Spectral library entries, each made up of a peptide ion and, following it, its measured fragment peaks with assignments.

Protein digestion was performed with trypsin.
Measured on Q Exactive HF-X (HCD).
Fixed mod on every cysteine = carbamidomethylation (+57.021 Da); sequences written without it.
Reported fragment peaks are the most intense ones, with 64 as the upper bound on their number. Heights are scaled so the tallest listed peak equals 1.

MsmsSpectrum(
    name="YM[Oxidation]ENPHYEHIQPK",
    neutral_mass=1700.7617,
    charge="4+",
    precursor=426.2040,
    peak_mz=[136.078,244.169,129.104,412.267,230.084,110.073,267.120,492.248,186.126,147.046,574.806,227.106,226.158,147.115,458.563,410.206,526.276,187.111,119.051,570.332,410.457,477.227,497.740,457.747,206.634,102.057,355.203,413.263,199.110,130.088,637.306,235.122,713.318,701.338,300.920,311.690,914.486,631.824,219.116,595.251,485.316,185.094,217.479,349.196,169.099,247.111,383.539,622.375,513.576,406.198,311.112,101.072,609.250,905.433,575.797,418.879,213.090,405.949,240.138,751.414,701.830,395.197,480.235,348.659],
    ab=[1.00,0.52,0.25,0.21,0.18,0.17,0.17,0.14,0.13,0.13,0.13,0.13,0.12,0.12,0.12,0.12,0.11,0.10,0.10,0.10,0.10,0.09,0.08,0.08,0.08,0.07,0.07,0.06,0.06,0.06,0.06,0.05,0.05,0.05,0.05,0.05,0.05,0.05,0.05,0.05,0.05,0.05,0.04,0.04,0.04,0.04,0.04,0.04,0.04,0.04,0.04,0.04,0.04,0.04,0.04,0.04,0.04,0.03,0.03,0.03,0.03,0.03,0.03,0.03],
    assignment=["Y immonium","y2","y1-18","","","H immonium","","","","","y9^2","","y2-18","y1","","parent-64^4","y8^2","","","","parent-64^4+i","","","y7^2","","E immonium","y3-17","","","y1-17","","int(PH)","","","","y5^2","y7","y10^2","","","y4","","","","","b2-64","y9^3","y5","y12^3","","b2","Q immonium","b9^2","","","","","","","y6","","","",""]
)
Est. probability: 99%

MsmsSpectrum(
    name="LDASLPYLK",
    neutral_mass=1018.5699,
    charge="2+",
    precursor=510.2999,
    peak_mz=[120.083,232.144,607.327,294.185,129.104,460.258,347.172,130.088,207.116,520.321,147.115,229.121,904.497,159.115,906.507,233.169,201.126,625.310,791.473,720.422,787.521,244.169,154.052,175.108,235.111,260.146,187.110,183.116,409.214,203.105,809.396,235.078,715.376,423.211,136.078,671.860,598.319,300.942,157.099,261.162,330.146,171.079,261.131,651.343,462.244,764.428,315.206,136.041,158.094,185.095,260.199,807.444,374.216,538.262,316.137,892.512,922.478,103.056,779.410,640.453,351.166,304.168,902.458,382.147],
    ab=[1.00,0.73,0.64,0.58,0.54,0.37,0.36,0.32,0.29,0.28,0.27,0.24,0.21,0.20,0.18,0.18,0.18,0.17,0.16,0.15,0.14,0.14,0.13,0.13,0.13,0.13,0.13,0.11,0.10,0.10,0.10,0.09,0.09,0.09,0.09,0.09,0.08,0.08,0.08,0.08,0.07,0.07,0.07,0.07,0.07,0.07,0.07,0.06,0.06,0.06,0.06,0.06,0.05,0.05,0.05,0.05,0.05,0.05,0.05,0.05,0.05,0.05,0.05,0.04],
    assignment=["","","","","y1-18","","","y1-17","","y4","y1","b2","","","y8","","a2","","y7","","","","","","","","","","","","","","","","Y immonium","","","","","","","","","","","","","","","","y2","","","","","","","","","","","","",""]
)
Est. probability: 99%

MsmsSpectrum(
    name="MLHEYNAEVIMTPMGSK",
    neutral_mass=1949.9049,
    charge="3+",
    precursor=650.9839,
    peak_mz=[499.814,541.333,998.620,550.338,284.164,802.497,519.265,999.645,499.311,751.351,997.617,147.115,988.435,159.094,248.164,169.136,620.314,136.078,183.115,864.442,801.495,201.126,901.568,339.208,233.168,361.250,280.169,540.830,197.131,357.218,674.437,1087.502,511.239,173.131,129.104,1099.669,1114.530,859.387,549.837,120.083,102.057,911.401,170.062,452.292,244.133,673.433,1186.704,155.120,1039.470,285.092,185.167,785.473,325.191,130.088,611.336,545.373,171.079,963.518,638.382,130.067,215.141,784.482,470.302,900.568],
    ab=[1.00,0.74,0.72,0.49,0.34,0.25,0.25,0.25,0.25,0.21,0.20,0.19,0.18,0.18,0.18,0.18,0.16,0.15,0.15,0.15,0.15,0.14,0.14,0.13,0.13,0.13,0.12,0.12,0.12,0.12,0.11,0.11,0.10,0.10,0.10,0.10,0.09,0.09,0.09,0.09,0.08,0.08,0.07,0.07,0.07,0.07,0.07,0.07,0.07,0.07,0.06,0.06,0.06,0.06,0.06,0.06,0.05,0.05,0.05,0.05,0.05,0.05,0.05,0.05],
    assignment=["","","","","","","y5","","","y7","","y1","b8","","","","y6","Y immonium","","y8","","","","","","","","","","","","b9","b4","","y1-18","","","b7","","","E immonium","","","","","","","","","","","","","y1-17","","","","y9","","","","","",""]
)
Est. probability: 99%

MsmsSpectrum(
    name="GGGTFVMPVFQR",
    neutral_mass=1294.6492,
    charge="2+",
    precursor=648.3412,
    peak_mz=[646.376,777.418,876.488,1023.558,242.153,402.182,120.083,407.271,501.252,355.238,255.112,1012.629,294.185,374.188,273.123,172.074,129.104,175.121,420.193,200.142,473.259,357.160,491.267,133.088,147.115,285.159,450.253,392.198,247.148,227.117,219.152,249.127,519.262,632.295,245.128,327.171,221.132,131.083,456.232,288.139,629.348,458.213,533.225,760.392,474.242,303.182,375.169,228.100,440.200,155.072,535.338,389.216,475.237,228.139,309.158,198.090,205.100,549.323,630.340,159.078,323.692,1013.611,169.099,300.958],
    ab=[1.00,0.84,0.53,0.27,0.22,0.21,0.21,0.17,0.17,0.16,0.16,0.14,0.12,0.12,0.11,0.10,0.10,0.10,0.08,0.08,0.08,0.07,0.07,0.07,0.07,0.07,0.07,0.07,0.07,0.06,0.06,0.06,0.06,0.06,0.05,0.05,0.05,0.05,0.05,0.05,0.05,0.04,0.04,0.04,0.04,0.04,0.04,0.04,0.03,0.03,0.03,0.03,0.03,0.03,0.03,0.03,0.03,0.03,0.03,0.03,0.03,0.03,0.03,0.03],
    assignment=["y5","y6","y7","y8","","b5-18","F immonium","","b6-18","","b4-18","","","","b4","b3","","y1","b5","","","","a6","","","","y3","a5","int(FV)","","int(FV-28)","int(TF)","b6","b7-18","a4","","int(TF-28)","int(GT-28)","","","y5-17","","","y6-17","","y2","","","","","","y6^2","","","","","","y4","","int(GT)","","","",""]
)
Est. probability: 99%